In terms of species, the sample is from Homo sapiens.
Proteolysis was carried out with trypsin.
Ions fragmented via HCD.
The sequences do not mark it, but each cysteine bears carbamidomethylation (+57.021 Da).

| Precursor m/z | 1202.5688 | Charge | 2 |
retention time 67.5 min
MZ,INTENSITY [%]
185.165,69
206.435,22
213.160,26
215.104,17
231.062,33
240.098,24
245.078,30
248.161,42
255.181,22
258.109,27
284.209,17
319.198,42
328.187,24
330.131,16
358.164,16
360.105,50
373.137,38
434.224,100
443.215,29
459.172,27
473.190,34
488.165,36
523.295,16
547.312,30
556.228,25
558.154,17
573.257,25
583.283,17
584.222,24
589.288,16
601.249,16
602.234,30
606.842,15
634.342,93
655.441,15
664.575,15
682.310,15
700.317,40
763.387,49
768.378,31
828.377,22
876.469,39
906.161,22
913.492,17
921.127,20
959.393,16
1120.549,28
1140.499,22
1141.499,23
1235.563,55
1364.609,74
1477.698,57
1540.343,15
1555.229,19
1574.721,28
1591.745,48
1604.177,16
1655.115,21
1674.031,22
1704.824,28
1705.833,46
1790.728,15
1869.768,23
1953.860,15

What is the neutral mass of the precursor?
It comes to 2403.123 Da, via (m/z − 1.00728) × 2.

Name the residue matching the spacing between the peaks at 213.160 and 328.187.
Gap 115.027: aspartate (D), residue mass 115.027.

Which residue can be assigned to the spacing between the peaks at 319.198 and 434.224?
A gap of 115.026 fits aspartate (D), residue mass 115.027.

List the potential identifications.
LVDN[Deamidated]EQLNLEDEDIESIDATK (95%)

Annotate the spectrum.
185.165  a2
213.160  b2
215.104  int VD
231.062  int DN[Deamidated]
240.098  int EQ-H2O
245.078  int N[Deamidated]E
248.161  y2
258.109  int EQ
319.198  y3
328.187  b3
330.131  int VDN[Deamidated]
358.164  int LED
360.105  int DN[Deamidated]E
373.137  int N[Deamidated]EQ
434.224  y4
443.215  b4
459.172  int VDN[Deamidated]E
473.190  int DEDI
488.165  int DN[Deamidated]EQ
547.312  y5
634.342  y6
682.310  b6-H2O
700.317  b6
763.387  y7
876.469  y8
1120.549  y10
1235.563  y11
1364.609  y12
1477.698  y13
1574.721  y14-NH3
1591.745  y14
1704.824  y15
1705.833  y15 iso1

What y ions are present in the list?
y2, y3, y4, y5, y6, y7, y8, y10, y11, y12, y13, y14 and y15.